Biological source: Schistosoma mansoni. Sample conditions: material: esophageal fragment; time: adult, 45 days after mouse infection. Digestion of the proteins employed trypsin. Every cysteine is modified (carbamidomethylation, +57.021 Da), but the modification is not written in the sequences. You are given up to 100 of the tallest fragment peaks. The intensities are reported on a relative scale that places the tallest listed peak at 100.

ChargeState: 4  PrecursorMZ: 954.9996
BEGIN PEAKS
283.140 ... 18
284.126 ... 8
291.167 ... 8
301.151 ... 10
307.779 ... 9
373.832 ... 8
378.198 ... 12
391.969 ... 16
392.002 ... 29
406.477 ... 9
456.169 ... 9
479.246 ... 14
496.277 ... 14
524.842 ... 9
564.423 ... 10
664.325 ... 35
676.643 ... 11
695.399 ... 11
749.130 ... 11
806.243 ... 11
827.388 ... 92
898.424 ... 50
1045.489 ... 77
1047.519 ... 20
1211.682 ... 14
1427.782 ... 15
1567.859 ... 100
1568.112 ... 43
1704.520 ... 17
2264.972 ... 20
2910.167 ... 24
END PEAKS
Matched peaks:
- b3-H2O, 283.140
- b3-NH3, 284.126
- y3, 291.167
- b3, 301.151
- y4, 378.198
- y5, 479.246
- int(PIVAD), 496.277
- y7, 664.325
- y8, 827.388
- y9, 898.424
- y10, 1045.489
Suggested sequence: ATQLEVYEIVAKPIVADVLNGYNGTIFAYGQTSSGK
Posterior probability: 0.90
Alternative assignments: none in contention
Mods: none | Chemical formula: C173H270N42O55 | Theoretical neutral mass: 3815.9622 Da | Mass error: +1.9 ppm | Bonds covered: 8 of 35 | Source protein: Kinesin heavy chain (A0A3Q0KBF8) | Location: 54-89 | Protein's organism: Schistosoma mansoni